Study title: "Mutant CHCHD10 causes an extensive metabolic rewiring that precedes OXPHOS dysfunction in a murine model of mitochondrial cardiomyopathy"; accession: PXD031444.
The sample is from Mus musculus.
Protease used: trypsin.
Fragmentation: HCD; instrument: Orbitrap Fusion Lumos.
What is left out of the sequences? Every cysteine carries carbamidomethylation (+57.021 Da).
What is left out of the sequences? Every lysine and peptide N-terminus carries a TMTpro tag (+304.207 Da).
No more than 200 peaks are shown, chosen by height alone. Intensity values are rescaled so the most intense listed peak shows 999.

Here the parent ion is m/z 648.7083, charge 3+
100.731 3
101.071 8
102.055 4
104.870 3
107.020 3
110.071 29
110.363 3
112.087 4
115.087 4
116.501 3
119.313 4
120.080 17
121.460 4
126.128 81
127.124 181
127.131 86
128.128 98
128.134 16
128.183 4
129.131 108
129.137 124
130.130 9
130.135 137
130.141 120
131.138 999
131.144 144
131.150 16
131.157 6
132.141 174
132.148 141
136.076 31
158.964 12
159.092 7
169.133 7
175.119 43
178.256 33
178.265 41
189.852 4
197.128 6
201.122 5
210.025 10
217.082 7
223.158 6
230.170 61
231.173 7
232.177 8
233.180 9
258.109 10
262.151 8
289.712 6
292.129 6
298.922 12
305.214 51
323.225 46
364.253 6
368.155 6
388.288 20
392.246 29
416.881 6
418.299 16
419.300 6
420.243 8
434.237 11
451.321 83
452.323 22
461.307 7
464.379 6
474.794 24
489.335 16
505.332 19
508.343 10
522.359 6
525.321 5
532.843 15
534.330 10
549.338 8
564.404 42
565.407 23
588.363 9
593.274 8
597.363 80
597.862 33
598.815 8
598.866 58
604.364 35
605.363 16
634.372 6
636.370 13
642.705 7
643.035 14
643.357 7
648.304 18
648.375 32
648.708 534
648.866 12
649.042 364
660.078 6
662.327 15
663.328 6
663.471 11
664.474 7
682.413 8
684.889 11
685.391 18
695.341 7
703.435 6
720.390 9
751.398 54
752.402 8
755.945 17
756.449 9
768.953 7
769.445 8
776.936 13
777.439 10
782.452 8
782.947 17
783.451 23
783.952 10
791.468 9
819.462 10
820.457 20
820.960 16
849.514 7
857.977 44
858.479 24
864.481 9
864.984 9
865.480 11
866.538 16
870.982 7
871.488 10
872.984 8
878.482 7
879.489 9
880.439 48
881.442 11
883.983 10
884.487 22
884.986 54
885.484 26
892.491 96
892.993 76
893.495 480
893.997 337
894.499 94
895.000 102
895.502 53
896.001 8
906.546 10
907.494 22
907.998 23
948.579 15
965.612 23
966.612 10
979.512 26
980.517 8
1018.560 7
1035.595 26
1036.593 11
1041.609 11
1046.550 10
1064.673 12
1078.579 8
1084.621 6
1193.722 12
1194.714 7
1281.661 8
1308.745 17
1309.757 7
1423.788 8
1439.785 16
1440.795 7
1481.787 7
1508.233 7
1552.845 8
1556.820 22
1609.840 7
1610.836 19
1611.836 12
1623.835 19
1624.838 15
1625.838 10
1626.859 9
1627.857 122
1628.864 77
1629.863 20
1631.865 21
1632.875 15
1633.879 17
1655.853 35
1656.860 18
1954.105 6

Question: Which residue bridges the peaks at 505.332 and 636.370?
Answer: The gap is 131.038, which matches methionine (M), residue mass 131.040.

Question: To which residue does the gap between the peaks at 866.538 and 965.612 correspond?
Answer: It works out to 99.074, which fits valine (V) (residue mass 99.068).

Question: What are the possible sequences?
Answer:
#1 SLMDEVVKATSR (prob. 99%)

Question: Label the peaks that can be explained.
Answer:
- imm. E, 102.055
- imm. R-17, 112.087
- reporter, 126.128
- reporter, 127.124
- reporter, 127.131
- reporter, 128.128
- reporter, 128.134
- reporter, 129.131
- reporter, 129.137
- reporter, 130.130
- reporter, 130.135
- reporter, 130.141
- reporter, 131.138
- reporter, 131.144
- reporter, 131.150
- reporter, 132.141
- reporter, 132.148
- y1, 175.119
- y2, 262.151
- cleaved tag, 305.214
- a1, 364.253
- b1, 392.246
- y4, 434.237
- y6-17^2+, 474.794
- b2, 505.332
- y7^2+, 532.843
- y8-18^2+, 588.363
- y8^2+, 597.363
- y8^2+ 13C, 597.862
- b3, 636.370
- parent-18^3+, 642.705
- parent-17^3+, 643.035
- parent^3+, 648.708
- parent^3+ 13C, 649.042
- y10^2+, 720.390
- b4, 751.398
- b4 13C, 752.402
- b8^2+, 755.945
- b8^2+ 13C, 756.449
- y11^2+, 776.936
- y11^2+ 13C, 777.439
- b9-18^2+, 782.452
- b9-17^2+, 782.947
- b9-17^2+ 13C, 783.451
- b9-17^2+ 13C2, 783.952
- b9^2+, 791.468
- y5-17, 849.514
- y5, 866.538
- b5, 880.439
- b5 13C, 881.442
- y6-17, 948.579
- y6, 965.612
- y6 13C, 966.612
- b6, 979.512
- b6 13C, 980.517
- y7, 1064.673
- b7, 1078.579
- y8, 1193.722
- y8 13C, 1194.714
- y9, 1308.745
- y9 13C, 1309.757
- y10, 1439.785
- y10 13C, 1440.795

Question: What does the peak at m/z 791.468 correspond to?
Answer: That peak, m/z 791.468, is b9^2+: the first 9 residues (SLMDEVVKA), charge 2+.

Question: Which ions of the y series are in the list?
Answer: y1, y2, y4, y5, y6, y7, y8, y9, y10 and y11.